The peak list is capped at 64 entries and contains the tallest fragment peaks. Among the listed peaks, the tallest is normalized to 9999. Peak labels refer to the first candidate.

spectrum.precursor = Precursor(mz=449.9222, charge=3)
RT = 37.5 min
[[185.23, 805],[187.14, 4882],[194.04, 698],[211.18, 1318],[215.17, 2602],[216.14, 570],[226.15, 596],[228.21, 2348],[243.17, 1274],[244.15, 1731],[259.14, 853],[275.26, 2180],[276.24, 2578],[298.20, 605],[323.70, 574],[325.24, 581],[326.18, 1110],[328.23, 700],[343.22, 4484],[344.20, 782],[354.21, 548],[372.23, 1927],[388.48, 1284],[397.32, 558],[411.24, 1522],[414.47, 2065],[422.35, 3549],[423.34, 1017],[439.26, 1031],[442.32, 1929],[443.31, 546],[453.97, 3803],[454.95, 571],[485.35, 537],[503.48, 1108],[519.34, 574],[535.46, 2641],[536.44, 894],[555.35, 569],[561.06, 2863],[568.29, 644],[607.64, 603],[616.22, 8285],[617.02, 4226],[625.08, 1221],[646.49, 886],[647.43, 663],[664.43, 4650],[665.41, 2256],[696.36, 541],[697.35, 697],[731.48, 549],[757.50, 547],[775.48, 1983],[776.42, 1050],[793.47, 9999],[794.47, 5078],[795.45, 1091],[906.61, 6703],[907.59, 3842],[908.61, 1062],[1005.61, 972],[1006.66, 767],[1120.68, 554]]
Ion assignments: 275.26 [y2], 422.35 [y3], 535.46 [y4], 664.43 [y5], 793.47 [y6], 397.32 [y6(2+)], 906.61 [y7], 453.97 [y7(2+)], 1005.61 [y8], 503.48 [y8(2+)], 1120.68 [y9], 561.06 [y9(2+)], 625.08 [y10(2+)], 228.21 [b2], 343.22 [b3], 442.32 [b4], 555.35 [b5], 646.49 [y5-18], 775.48 [y6-18], 388.48 [y6-18(2+)], 211.18 [b2-17], 325.24 [b3-18], 326.18 [b3-17], 423.34 [y3+i], 443.31 [b4+i], 536.44 [y4+i], 665.41 [y5+i], 776.42 [y6-18+i], 794.47 [y6+i], 907.59 [y7+i], 1006.66 [y8+i]
First choice: VQDVIEELFKK, probability 0.99
Modifications: none | Calculated mass: 1346.7446 Da | Bonds covered: 9 of 10 | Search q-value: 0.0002 | Neutral mass: 1346.745 Da | Order taken from the database: none

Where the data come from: Conditions of this sample: organism: enrichment culture (Acetobacterium wieringae and Comamonas sp.); material: cells; medium: H2/bicarbonate minimal medium; treatment: isoprene; time: 10 days. Protease: trypsin. Recorded with HCD fragmentation (instrument: Orbitrap Fusion Lumos). Fragment m/z values are accurate only to about 0.5.